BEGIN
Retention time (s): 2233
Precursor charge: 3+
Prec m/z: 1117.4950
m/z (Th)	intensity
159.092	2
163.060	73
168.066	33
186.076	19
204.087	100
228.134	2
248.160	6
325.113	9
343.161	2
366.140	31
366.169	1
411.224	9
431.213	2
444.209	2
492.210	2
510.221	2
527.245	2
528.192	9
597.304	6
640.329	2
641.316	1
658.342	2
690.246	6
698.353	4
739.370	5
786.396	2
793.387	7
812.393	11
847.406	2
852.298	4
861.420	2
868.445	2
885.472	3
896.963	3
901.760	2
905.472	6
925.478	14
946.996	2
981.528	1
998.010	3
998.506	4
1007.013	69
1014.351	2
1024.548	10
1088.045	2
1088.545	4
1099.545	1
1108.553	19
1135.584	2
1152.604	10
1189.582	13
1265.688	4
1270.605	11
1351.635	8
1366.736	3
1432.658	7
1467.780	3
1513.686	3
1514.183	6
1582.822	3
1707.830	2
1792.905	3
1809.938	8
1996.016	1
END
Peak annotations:
y2 +TK	248.160
y3 +Y	411.224
y4 +W	597.304
y5 +T	698.353
y6 +N	812.393
y7 +L	925.478
y8 +V	1024.548
y9 +Q	1152.604
y10 +L	1265.688
y11 +T	1366.736
y12 +T	1467.780
y13 +D	1582.822
b2 +LN	228.134
b3 +D	343.161
b4 +T	444.209
b6 +TL	658.342
b7 +Q	786.396
b8 +V	885.472
y9-NH3	1135.584
b5-H2O	527.245
b6-H2O	640.329
b6-NH3	641.316
b8-NH3	868.445
b9-NH3	981.528
HexNAc-2H2O	168.066
HexNAc-H2O	186.076
HexNAc	204.087
HexHexNAc	366.140
Hex2HexNAc	528.192
Y2+++	739.370
Y3+++	793.387
Y4+++	847.406
Y0++	905.472
Y1++	1007.013
Y2++	1108.553
Y3++	1189.582
Y4++	1270.605
Y5++	1351.635
Y0	1809.938
internal DTTL	431.213
imm. W	159.092
Candidate: LN[Glycan:HexNAc2Hex7]DTTLQVLNTWYTK
Probability: 90%
Formula: C140H224N22O71
Monoisotopic mass: 3349.4594 Da
Precursor mass error: +1.1 ppm
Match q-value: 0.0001
Observed mass: 3349.463 Da

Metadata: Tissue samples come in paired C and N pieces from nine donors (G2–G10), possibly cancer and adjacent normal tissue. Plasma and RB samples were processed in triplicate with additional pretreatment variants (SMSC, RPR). The protein sample was treated with trypsin for digestion. The spectra were recorded with HCD fragmentation.